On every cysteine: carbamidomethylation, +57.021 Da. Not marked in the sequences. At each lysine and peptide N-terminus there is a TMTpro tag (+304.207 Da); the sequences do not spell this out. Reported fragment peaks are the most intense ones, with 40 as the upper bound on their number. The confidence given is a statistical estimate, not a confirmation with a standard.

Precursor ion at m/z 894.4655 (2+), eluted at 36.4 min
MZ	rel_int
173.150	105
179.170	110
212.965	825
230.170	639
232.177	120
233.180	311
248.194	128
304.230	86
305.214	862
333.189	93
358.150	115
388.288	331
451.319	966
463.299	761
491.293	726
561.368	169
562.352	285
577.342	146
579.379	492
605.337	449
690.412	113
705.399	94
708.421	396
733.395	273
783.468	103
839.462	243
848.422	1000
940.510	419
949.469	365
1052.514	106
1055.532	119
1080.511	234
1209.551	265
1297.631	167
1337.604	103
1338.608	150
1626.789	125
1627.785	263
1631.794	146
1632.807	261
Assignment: WNQDTMEQK
Assignment confidence: very high, 99%
Other contenders: none found
Error: -0.3 ppm
Matched intensity: 70%
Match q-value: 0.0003
Protein match: Splicing factor 1 (Sf1, F1LM37)
Protein positions: 24-32
Neutral mass: 1786.916 Da
Residues the ladder does not order: none
Identified fragments: 451.32: y1 +K | 579.38: y2 +Q | 708.42: y3 +E | 839.46: y4 +M | 940.51: y5 +T | 1055.53: y6 +D | 1297.63: y8 +NQ | 491.29: b1 +W | 605.34: b2 +N | 733.40: b3 +Q | 848.42: b4 +D | 949.47: b5 +T | 1080.51: b6 +M | 1209.55: b7 +E | 1337.60: b8 +Q | 561.37: y2-H2O | 562.35: y2-NH3 | 690.41: y3-H2O | 463.30: a1 | 577.34: a2 | 705.40: a3 | 1052.51: a6 | 305.21: intact tag | 1338.61: b8 isotope

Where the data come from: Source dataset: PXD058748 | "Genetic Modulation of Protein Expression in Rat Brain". The biological source of the sample is Rattus norvegicus. Experimental condition: material: whole brain. The sample was digested using trypsin. Peptides were fragmented with HCD and the spectra were recorded on Orbitrap Fusion.